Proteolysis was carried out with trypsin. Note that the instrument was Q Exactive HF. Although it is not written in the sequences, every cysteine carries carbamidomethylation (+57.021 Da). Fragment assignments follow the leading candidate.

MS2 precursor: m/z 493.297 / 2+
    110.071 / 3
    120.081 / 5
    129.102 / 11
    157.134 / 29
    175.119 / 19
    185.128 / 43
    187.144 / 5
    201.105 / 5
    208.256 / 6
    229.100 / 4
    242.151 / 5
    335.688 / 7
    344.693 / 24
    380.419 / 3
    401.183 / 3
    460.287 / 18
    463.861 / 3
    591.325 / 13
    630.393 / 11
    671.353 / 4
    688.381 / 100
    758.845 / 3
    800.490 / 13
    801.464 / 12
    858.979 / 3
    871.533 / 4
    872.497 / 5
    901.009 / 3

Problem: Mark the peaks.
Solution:
mz,ion
175.119,y1 +R
460.287,y4 +TAL
591.325,y5 +M
688.381,y6 +P
344.693,y6^2+
801.464,y7 +L
872.497,y8 +A
185.128,b2 +LA
671.353,y6-NH3
335.688,y6-H2O^2+
157.134,a2
201.105,int(PM-CO)
229.100,int(PM)
401.183,int(PMTA)

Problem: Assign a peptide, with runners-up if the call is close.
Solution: LALPMTALR
Confidence in the match: 99%

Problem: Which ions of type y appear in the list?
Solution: y1, y4, y5, y6, y7 and y8.

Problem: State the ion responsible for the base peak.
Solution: m/z 688.381 is y6: the last 6 residues (PMTALR), charge 1+.

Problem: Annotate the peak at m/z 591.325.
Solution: That peak, m/z 591.325, is y5: the last 5 residues (MTALR), charge 1+.

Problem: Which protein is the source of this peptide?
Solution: Leucine-rich repeat transmembrane protein FLRT3 (FLRT3, Q9NZU0), residues 429 to 437.